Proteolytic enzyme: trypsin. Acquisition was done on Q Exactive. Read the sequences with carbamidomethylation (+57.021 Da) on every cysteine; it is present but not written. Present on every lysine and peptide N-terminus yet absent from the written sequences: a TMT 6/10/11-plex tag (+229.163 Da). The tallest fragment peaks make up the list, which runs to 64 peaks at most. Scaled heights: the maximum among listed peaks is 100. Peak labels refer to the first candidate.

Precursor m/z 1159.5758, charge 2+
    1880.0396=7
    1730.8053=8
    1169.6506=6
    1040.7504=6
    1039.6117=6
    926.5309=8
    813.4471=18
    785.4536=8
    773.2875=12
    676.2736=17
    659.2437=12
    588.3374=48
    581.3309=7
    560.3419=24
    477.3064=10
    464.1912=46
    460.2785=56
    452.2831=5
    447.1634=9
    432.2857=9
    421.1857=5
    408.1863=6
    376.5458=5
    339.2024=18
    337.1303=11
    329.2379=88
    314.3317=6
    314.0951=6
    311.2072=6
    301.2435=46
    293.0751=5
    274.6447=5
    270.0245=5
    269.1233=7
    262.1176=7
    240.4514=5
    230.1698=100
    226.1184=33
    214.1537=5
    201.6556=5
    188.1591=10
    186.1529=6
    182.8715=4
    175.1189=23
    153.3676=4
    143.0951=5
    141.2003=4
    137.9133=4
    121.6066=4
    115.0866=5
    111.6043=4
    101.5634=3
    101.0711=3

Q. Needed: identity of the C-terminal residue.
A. R, arginine.

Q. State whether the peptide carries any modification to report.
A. No modification to report.

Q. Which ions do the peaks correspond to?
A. 175.1189 (y1), 464.1912 (y3), 676.2736 (y5), 1730.8053 (y14), 329.2379 (b1), 460.2785 (b2), 588.3374 (b3), 813.4471 (b5), 926.5309 (b6), 1039.6117 (b7), 447.1634 (y3-NH3), 659.2437 (y5-NH3), 773.2875 (y6-NH3), 301.2435 (a1), 432.2857 (a2), 560.3419 (a3), 785.4536 (a5), 226.1184 (int QP), 262.1176 (int NF), 339.2024 (int PQI), 452.2831 (int PQIL), 581.3309 (int PQILE), 101.0711 (imm. Q), 230.1698 (tag ion)

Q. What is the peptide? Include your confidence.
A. VMQPQILEVNFNPDCER (high, 99%)

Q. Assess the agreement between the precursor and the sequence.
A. Calculated m/z: 1159.5772; error: -1.2 ppm.